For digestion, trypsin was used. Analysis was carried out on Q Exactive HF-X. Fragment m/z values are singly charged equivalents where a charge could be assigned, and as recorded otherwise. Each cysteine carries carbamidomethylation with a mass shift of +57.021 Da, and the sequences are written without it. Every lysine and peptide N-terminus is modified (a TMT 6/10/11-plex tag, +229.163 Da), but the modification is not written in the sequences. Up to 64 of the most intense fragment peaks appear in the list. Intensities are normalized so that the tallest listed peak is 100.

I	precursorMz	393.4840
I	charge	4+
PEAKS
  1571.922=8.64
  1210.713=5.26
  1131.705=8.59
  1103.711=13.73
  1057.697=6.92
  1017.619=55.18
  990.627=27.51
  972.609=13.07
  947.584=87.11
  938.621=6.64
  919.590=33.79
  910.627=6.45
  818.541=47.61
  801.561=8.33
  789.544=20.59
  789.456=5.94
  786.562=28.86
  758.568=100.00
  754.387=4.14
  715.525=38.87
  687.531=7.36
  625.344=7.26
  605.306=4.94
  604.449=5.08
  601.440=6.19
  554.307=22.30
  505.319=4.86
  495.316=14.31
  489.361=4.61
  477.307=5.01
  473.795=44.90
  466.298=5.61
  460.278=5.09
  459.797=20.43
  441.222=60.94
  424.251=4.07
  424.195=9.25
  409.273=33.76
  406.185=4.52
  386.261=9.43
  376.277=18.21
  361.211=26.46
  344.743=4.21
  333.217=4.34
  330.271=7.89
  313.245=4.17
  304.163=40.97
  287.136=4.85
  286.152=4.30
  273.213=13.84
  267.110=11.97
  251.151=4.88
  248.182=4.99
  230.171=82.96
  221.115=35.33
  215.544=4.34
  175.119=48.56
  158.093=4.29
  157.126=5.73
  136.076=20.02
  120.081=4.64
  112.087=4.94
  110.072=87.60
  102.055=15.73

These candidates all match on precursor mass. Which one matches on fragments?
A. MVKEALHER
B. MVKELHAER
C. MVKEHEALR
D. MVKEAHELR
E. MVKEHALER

Answer: A
The b and y ions that match come to 13 for A, 9 for B, 8 for C, 10 for D and 9 for E.

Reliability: 0.99
Marked peaks: 102.06 imm(E) | 110.07 imm(H) | 112.09 imm(R-NH3) | 158.09 y1-NH3 | 175.12 y1 | 221.12 y3^2+ | 230.17 whole tag | 251.15 internal-LH | 267.11 internal-HE | 286.15 y2-H2O | 287.14 y2-NH3 | 304.16 y2 | 333.22 a1 | 361.21 b1 | 409.27 b3^2+ | 424.20 y3-NH3 | 441.22 y3 | 460.28 b2 | 473.80 b4^2+ | 554.31 y4 | 625.34 y5 | 754.39 y6 | 789.54 a3 | 1017.62 b5 | 1210.71 y8